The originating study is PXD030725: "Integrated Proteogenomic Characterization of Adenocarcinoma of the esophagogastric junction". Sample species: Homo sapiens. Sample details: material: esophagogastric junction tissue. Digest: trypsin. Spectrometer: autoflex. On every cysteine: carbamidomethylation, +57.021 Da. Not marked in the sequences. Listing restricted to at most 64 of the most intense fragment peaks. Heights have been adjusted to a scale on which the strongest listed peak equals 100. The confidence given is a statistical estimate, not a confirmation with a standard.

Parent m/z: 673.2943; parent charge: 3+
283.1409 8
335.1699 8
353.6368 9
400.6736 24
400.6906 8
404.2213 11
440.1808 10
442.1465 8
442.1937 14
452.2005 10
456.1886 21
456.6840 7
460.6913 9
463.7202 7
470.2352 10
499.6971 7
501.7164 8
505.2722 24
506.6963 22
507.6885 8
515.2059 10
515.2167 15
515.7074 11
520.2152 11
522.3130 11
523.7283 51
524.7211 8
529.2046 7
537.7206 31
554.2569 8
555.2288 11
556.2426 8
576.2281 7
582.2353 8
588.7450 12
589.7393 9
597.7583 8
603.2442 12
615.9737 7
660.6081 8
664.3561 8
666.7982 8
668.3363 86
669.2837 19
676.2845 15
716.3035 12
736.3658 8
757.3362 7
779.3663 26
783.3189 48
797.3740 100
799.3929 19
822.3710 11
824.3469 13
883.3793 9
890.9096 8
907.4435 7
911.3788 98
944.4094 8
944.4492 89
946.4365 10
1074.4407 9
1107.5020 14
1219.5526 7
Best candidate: SCHGLGGNQYFEYTTQR, high
Modified residues: only the fixed ones
Formula: C86H124N26O29S
Calculated mass: 2016.8748 Da
Error: -6.8 ppm
Share of listed intensity explained: 58%
Bonds covered: 10 of 16
Peptide ends: one end was not made by the enzyme
Order not fixed by the main ion series: S1-G4, T15-R17
Fragment matches:
y3 404.2213
int YFE 440.1808
b4 442.1465
b9 2+ 456.1886
y7-H2O 2+ 463.7202
y4 505.2722
b10-NH3 2+ 529.2046
b10 2+ 537.7206
y8 2+ 554.2569
b5 555.2288
int YFEY 603.2442
y10-NH3 2+ 666.7982
y5 668.3363
b7 669.2837
y6-H2O 779.3663
b8 783.3189
y6 797.3740
a9 883.3793
b9 911.3788
y7 944.4492
b10 1074.4407
y8 1107.5020